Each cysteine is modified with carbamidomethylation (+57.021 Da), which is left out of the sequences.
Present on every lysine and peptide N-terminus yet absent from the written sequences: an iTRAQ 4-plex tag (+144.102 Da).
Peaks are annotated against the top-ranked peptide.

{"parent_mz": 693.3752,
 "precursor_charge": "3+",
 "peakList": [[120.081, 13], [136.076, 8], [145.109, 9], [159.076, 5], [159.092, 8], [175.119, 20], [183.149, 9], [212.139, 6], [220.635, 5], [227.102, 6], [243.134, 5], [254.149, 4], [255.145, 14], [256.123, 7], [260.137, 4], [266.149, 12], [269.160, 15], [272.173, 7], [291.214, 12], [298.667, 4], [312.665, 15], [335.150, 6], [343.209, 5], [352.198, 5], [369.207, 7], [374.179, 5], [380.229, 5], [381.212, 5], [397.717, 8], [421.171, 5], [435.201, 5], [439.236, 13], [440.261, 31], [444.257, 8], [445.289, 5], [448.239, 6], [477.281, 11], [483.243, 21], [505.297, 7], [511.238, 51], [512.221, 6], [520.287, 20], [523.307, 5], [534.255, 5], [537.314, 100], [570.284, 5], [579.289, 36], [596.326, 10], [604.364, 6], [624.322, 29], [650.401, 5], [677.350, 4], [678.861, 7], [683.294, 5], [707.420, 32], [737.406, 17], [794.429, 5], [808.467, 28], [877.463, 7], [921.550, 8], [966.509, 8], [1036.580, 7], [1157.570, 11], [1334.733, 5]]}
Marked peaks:
Imm-F 120.081
whole tag 145.109
internal GT 159.076
y1 175.119
y4(2+) 220.635
y2-NH3 255.145
b3(2+) 256.123
b1 260.137
internal PPA 266.149
y5(2+) 269.160
y2 272.173
b4(2+) 312.665
y3 343.209
b5(2+) 369.207
b2 374.179
b6(2+) 397.717
internal GTFD 421.171
b7-H2O(2+) 439.236
y4 440.261
b7(2+) 448.239
a3 483.243
b3 511.238
y5-NH3 520.287
y5 537.314
b9-H2O(2+) 570.284
b9(2+) 579.289
a4 596.326
b4 624.322
y6 650.401
b11-H2O(2+) 677.350
y7 707.420
b5 737.406
b6 794.429
y8 808.467
b7-H2O 877.463
y9 921.550
y10 1036.580
b9 1157.570
Interpretation: DNHLLGTFDLTGIPPAPR
Estimated probability: 99%
Modifications: only the fixed ones; Molecular formula: C91[13C]3H148N25[15N]O27; Mass error: -1.9 ppm; Backbone bonds with an ion: 17 of 17; From protein: Endoplasmic reticulum chaperone BiP (Hspa5, P20029); Location: 476-493; Precursor neutral mass: 2077.104 Da

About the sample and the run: organism=Mus musculus. Recorded for this sample: material: sperm; itraq mix: Cmtm4 knockout and wild type. Protease used: trypsin. Mass spectrometer used: Q Exactive.